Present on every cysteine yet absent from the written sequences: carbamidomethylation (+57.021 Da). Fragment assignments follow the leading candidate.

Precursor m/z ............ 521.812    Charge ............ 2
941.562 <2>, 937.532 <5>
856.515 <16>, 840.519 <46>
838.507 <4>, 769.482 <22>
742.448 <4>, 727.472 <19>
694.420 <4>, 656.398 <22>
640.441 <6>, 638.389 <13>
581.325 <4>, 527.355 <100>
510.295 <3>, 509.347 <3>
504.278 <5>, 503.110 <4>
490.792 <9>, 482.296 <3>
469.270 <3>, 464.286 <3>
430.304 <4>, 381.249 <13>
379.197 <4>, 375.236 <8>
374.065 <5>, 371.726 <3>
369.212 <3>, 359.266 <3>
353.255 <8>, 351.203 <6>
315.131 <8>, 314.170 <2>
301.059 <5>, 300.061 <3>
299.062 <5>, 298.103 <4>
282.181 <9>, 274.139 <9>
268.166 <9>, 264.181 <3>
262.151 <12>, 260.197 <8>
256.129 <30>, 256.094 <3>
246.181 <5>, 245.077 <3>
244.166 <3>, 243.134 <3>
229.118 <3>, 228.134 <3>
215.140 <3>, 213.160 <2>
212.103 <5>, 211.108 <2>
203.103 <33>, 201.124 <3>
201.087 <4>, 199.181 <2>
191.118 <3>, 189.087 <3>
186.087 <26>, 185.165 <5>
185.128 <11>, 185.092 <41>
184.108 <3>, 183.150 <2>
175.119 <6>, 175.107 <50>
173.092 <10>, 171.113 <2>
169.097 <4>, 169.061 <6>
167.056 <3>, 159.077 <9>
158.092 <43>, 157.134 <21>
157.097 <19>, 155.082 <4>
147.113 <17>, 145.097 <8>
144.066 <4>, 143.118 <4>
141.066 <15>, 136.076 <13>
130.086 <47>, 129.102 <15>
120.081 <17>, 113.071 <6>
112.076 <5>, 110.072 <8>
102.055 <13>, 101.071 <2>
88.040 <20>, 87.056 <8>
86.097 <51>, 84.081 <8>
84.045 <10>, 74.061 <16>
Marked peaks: 147.11 y1; 260.20 y2; 430.30 y4; 527.36 y5; 264.18 y5^2; 656.40 y6; 769.48 y7; 840.52 y8; 941.56 y9; 203.10 b2; 274.14 b3; 129.10 y1-18; 130.09 y1-17; 638.39 y6-18; 185.09 b2-18; 256.13 b3-18; 369.21 b4-18; 74.06 a1; 175.11 a2; 143.12 GL-28 internal; 145.10 TA-28 internal; 155.08 PG internal; 157.13 AI-28 internal; 171.11 GL internal; 173.09 TA internal; 185.13 AI internal; 215.14 IE-28 internal; 243.13 IE internal; 268.17 PGL internal; 314.17 AIE internal; 381.25 PGLL internal; 84.05 imm E-18; 84.08 imm K-17; 86.10 imm L/I; 102.06 imm E
Proposed peptides: {"TTAIEPGLLK": "99%"}
Mods: none
Formula: C47H83N11O15
Bond coverage: 8 of 9
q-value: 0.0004
Neutral mass: 1041.609 Da
Order taken from the database: G7-L8
Likely co-fragmented peptide: NAESLPALVK [z=2] - 186.09 b2; 246.18 y2; 315.13 b3; 359.27 y3; 640.44 y6; 727.47 y7; 856.52 y8

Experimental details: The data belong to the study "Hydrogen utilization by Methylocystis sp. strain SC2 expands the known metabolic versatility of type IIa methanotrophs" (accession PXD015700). The analysed material came from Methylocystis hydrogenophila. Experimental condition: strain: SC2; material: cells. Cleaved with trypsin. Acquisition instrument: Q Exactive.